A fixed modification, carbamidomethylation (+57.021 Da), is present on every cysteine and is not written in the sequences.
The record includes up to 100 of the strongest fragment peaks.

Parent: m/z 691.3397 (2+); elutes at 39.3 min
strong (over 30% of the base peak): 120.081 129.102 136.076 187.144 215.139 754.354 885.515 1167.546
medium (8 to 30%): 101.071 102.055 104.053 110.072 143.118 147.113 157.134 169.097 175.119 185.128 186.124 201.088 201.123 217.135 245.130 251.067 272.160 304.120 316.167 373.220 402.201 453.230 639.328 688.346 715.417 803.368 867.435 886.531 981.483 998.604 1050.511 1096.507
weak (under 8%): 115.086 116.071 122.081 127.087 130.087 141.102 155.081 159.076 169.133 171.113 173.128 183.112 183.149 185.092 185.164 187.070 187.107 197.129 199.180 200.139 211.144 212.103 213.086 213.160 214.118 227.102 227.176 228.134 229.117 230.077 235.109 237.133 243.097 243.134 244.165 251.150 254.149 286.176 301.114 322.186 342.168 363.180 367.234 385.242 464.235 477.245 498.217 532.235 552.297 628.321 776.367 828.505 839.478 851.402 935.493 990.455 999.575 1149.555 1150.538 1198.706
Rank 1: TLADNLDSVMFR, very high
Modifications: none
Precursor mass error: -4.3 ppm
Bond coverage: 10 of 11
Precursor neutral mass: 1380.665 Da
Residues the ladder does not order: T1-L2
Ions assigned: M immonium (104.053), F immonium (120.081), int(LA-CO) (157.134), int(AD-CO) (159.076), int(SV-H2O) (169.097), y1 (175.119), int(LA) (185.128), int(AD) (187.070), int(SV) (187.107), a2 (187.144), b2-H2O (197.129), int(NL-CO) (200.139), int(LD-CO) (201.123), b2 (215.139), int(NL) (228.134), int(LD) (229.117), int(DN) (230.077), b3 (286.176), int(ADN) (301.114), y2 (322.186), y3 (453.230), b5-NH3 (498.217), y4 (552.297), y5 (639.328), y6 (754.354), y7 (867.435), y8 (981.483), y9 (1096.507), y10 (1167.546)

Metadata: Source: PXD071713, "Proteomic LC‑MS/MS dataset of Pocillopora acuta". The analysed material came from Pocillopora acuta. Conditions of this sample: material: whole larvae (pool of 10); time: planula larva. The protein sample was treated with trypsin for digestion. How were the spectra acquired? On Q Exactive HF, using HCD.